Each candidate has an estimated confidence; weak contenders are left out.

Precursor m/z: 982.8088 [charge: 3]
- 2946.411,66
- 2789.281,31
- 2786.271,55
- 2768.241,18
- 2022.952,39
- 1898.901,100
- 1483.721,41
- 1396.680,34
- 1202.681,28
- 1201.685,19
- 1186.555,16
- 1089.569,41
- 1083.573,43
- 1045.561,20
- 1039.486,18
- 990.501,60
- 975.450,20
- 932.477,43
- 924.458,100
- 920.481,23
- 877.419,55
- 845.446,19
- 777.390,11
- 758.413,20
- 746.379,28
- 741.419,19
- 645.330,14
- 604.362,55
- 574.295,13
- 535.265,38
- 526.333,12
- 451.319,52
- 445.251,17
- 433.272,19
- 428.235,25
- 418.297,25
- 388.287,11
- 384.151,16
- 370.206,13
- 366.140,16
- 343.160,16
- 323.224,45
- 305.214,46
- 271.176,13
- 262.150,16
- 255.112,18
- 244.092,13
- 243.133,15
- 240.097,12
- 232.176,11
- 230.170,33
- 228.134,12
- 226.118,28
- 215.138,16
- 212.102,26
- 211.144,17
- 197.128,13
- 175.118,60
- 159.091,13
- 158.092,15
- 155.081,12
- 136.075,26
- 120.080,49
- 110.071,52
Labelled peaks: 924.458 is y7, 1898.901 is y16, 2946.411 is precursor, 175.118 is y1, 120.080 is imm F, 305.214 is whole tag, 1483.721 is y12, 2022.952 is b15, 535.265 is y4, 1396.680 is y11, 433.272 is b1, 1039.486 is y8, 1186.555 is y9, 158.092 is y1-NH3, 271.176 is y2-NH3, 777.390 is y6
Possible sequences:
1. [TMTpro]-QLEEEDGSRDSPLFDFIESC[Carbamidomethyl]LR - fairly confident, 90%
Precursor error: +0.3 ppm; Explained intensity: 36%; Protein: Coatomer subunit gamma-1 (Copg1, Q9QZE5); Position in protein: 239-260; Order not shown by the fragments: L2-D6, G7-D10, P12-L13, I17-E18, S19-L21

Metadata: The sample comes from Mus musculus. Enzyme used for proteolysis: trypsin. Spectra from Orbitrap Fusion Lumos.